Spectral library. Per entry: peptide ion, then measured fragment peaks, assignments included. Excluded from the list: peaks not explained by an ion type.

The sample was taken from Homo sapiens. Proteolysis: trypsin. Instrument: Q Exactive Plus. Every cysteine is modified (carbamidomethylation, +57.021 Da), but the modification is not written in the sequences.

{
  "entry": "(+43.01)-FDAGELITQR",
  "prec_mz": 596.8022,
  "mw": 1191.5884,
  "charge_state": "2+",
  "peaks": [[120.081,78,"immonium F"],[163.086,46,"a1"],[175.119,13,"y1"],[191.081,49,"b1"],[244.093,9,"internal DAG"],[258.106,9,"internal AGE"],[306.107,65,"b2"],[349.148,10,"a3"],[377.146,35,"b3"],[404.224,57,"y3"],[434.164,12,"b4"],[517.308,40,"y4"],[630.391,61,"y5"],[759.430,16,"y6"],[816.454,100,"y7"],[887.491,55,"y8"],[1002.517,33,"y9"]]
}
ID confidence: 0.90

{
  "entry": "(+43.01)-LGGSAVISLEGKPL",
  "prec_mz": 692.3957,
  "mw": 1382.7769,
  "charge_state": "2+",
  "peaks": [[129.102,57,"a1"],[157.097,17,"b1"],[171.113,5,"internal AV"],[173.128,5,"internal IS-CO"],[186.123,25,"a2"],[201.123,18,"internal IS"],[214.119,16,"b2"],[229.154,100,"y2"],[271.139,24,"b3"],[297.155,18,"internal EGK-H2O"],[315.166,9,"internal EGK"],[330.168,5,"internal SLE"],[340.161,31,"b4-H2O"],[358.168,8,"b4"],[411.198,62,"b5-H2O"],[429.208,29,"b5"],[443.250,7,"internal ISLE"],[528.276,38,"b6"]]
}
ID confidence: 0.90